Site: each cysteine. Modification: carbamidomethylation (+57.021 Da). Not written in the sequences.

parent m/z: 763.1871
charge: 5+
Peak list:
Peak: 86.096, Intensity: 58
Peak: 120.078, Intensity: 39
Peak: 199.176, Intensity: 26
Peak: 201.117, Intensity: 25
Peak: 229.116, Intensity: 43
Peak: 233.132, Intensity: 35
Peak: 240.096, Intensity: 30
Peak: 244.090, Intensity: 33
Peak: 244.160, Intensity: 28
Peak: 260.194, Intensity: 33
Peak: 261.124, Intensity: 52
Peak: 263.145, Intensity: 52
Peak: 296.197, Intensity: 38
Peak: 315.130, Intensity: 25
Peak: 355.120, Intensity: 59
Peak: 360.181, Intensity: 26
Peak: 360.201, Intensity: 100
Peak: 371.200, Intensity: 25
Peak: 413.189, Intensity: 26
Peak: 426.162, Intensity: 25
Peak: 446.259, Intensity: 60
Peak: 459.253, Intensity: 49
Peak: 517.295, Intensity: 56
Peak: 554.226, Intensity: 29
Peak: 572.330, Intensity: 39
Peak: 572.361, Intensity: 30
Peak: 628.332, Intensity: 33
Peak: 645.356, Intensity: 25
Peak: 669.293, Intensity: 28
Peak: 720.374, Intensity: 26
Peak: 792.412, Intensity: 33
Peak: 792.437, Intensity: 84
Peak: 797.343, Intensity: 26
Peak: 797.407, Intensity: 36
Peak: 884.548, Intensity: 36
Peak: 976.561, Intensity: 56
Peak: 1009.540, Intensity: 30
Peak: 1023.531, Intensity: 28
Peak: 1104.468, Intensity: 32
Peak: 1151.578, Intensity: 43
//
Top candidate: M[Oxidation]LVVLLQANRDPDAGIDEAQVEQDAQALFQAGELK (prob. 60%) or something unlisted (prob. 40%)
Peak assignments: 260.19 (y2 +LK); 446.26 (y4 +GE); 517.30 (y5 +A); 645.36 (y6 +Q); 792.44 (y7 +F); 976.56 (y9 +AL); 1151.58 (y32+++); 261.12 (b2 +M[Oxidation]L); 360.20 (b3 +V); 628.33 (y6-NH3); 296.20 (b3-CH4SO); 233.13 (a2); 229.12 (internal ID); 244.09 (internal QD); 315.13 (internal QDA); 86.10 (imm L/I)

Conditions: Material from Homo sapiens was analysed. Sample details: material: induced pluripotent stem cells; strain: 32R1-P32. For digestion, trypsin was used. The instrument used was TripleTOF 5600.